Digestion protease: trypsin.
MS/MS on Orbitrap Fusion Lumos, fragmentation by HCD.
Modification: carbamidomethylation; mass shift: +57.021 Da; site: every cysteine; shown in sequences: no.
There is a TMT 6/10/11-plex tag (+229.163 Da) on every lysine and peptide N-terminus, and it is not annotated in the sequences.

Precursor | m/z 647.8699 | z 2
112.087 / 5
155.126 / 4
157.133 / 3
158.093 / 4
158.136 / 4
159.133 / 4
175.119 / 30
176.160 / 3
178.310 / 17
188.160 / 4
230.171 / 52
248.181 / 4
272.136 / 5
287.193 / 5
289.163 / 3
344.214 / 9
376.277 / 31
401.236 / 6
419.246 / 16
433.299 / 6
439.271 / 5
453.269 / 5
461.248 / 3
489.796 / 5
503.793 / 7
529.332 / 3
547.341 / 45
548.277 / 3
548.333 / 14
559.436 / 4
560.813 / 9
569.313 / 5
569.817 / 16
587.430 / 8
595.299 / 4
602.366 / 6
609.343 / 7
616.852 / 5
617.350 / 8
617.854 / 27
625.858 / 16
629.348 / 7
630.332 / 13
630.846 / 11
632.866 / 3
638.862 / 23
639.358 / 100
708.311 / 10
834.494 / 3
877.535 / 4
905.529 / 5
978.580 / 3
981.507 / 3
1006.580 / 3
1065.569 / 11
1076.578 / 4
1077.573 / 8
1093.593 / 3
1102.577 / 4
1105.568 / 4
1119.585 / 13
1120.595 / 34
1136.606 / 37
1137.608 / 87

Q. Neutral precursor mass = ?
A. The neutral mass is 1293.725 Da, from (m/z − 1.00728) × 2.

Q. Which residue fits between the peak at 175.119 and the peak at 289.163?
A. They sit 114.044 apart, and that matches asparagine (N) (residue mass 114.043).

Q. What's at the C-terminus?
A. R, arginine.

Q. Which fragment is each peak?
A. 175.119 (y1) | 289.163 (y2) | 461.248 (y4) | 548.277 (y5) | 708.311 (y6) | 587.430 (b1) | 834.494 (b3) | 905.529 (b4) | 453.269 (b4(2+)) | 1006.580 (b5) | 503.793 (b5(2+)) | 560.813 (b6(2+)) | 158.093 (y1-17) | 272.136 (y2-17) | 559.436 (a1) | 877.535 (a4) | 978.580 (a5) | 638.862 (prec-18(2+)) | 639.358 (prec-17(2+)) | 112.087 (imm(R-17)) | 230.171 (intact tag)

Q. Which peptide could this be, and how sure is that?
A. KCSATNR
Probability correct: 99%

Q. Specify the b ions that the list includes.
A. b1, b3, b4, b5 and b6.